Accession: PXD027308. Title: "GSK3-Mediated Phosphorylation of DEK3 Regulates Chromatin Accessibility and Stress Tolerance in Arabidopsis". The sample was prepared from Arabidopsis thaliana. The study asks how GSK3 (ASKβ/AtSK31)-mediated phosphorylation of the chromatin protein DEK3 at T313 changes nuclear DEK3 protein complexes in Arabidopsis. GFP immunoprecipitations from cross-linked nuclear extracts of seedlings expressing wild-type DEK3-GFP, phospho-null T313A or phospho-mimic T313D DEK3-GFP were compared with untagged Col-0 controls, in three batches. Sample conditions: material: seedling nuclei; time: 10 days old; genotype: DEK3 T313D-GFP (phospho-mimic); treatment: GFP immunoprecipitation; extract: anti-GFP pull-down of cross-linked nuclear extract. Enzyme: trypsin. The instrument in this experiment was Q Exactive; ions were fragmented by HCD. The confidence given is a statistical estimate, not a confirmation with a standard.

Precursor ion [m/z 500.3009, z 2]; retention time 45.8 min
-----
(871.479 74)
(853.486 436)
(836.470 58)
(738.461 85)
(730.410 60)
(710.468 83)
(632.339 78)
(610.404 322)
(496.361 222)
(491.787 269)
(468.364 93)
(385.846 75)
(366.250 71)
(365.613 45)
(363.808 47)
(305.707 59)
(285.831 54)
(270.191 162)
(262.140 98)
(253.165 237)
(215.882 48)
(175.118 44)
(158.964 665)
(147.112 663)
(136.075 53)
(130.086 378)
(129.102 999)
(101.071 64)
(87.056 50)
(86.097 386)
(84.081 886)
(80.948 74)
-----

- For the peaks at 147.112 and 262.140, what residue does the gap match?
  The gap comes to 115.028. The residue that fits is aspartate (D), residue mass 115.027.

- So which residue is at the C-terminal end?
  K, lysine.

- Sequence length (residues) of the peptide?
  Residue count: 8.

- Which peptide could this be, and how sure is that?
  1. IRLINQDK	near certain, 98%

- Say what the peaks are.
  y1-H2O at 129.102, imm K-NH3 at 84.081, y1 at 147.112, b7 at 853.486, imm L/I at 86.097, y1-NH3 at 130.086, b5 at 610.404, parent-NH3^2 at 491.787, b2-NH3 at 253.165, b4 at 496.361, b2 at 270.191, y2 at 262.140, a4 at 468.364, b6 at 738.461, a6 at 710.468, b3-NH3 at 366.250, imm Q at 101.071, y6 at 730.410, b5^2 at 305.707, b7-NH3 at 836.470, imm N at 87.056